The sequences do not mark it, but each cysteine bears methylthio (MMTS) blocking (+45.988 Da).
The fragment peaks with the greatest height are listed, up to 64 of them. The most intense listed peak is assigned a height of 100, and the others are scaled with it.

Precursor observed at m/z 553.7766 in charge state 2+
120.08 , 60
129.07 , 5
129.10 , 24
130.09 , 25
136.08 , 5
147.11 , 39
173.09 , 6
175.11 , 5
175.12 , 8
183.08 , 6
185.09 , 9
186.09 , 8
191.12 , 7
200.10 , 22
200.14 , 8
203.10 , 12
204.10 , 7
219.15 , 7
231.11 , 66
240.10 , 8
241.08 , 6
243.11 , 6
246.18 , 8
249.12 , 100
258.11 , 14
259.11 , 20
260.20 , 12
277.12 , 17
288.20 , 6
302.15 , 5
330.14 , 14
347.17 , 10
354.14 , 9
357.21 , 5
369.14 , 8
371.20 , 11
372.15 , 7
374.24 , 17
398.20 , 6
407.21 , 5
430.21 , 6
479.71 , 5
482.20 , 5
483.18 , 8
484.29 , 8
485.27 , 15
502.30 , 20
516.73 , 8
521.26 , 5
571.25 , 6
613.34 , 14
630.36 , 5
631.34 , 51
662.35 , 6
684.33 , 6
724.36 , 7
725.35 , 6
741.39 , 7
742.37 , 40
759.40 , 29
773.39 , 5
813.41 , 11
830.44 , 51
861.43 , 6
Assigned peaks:
mz,ion
147.11,y1 +K
260.20,y2 +I
374.24,y3 +N
502.30,y4 +Q
631.34,y5 +E
759.40,y6 +Q
830.44,y7 +A
277.12,b2 +EF
129.10,y1-H2O
130.09,y1-NH3
357.21,y3-NH3
484.29,y4-H2O
485.27,y4-NH3
613.34,y5-H2O
741.39,y6-H2O
742.37,y6-NH3
371.20,y6-H2O²⁺
813.41,y7-NH3
407.21,y7-NH3²⁺
259.11,b2-H2O
330.14,b3-H2O
249.12,a2
200.10,internal AQ
240.10,internal QE-H2O
243.11,internal QN
258.11,internal QE
347.17,internal FAQ
354.14,internal EQN-H2O
372.15,internal EQN
120.08,imm F
Possible peptides:
1) EFAQEQNIK (0.99)
PTMs: none
Elemental formula: C48H75N13O17
Precursor mass error: -1.6 ppm
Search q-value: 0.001
From protein: Aconitase/3-isopropylmalate dehydratase large subunit alpha/beta/alpha domain-containing protein (AXG93_1783s1150, A0A176VF13)
Organism: Marchantia polymorpha
Neutral mass: 1105.539 Da
Residues whose order the peaks leave open: E1-F2

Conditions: The sample comes from Marchantia polymorpha. The protease here was trypsin. MS2 spectra: HCD, acquired on Orbitrap Exploris 480.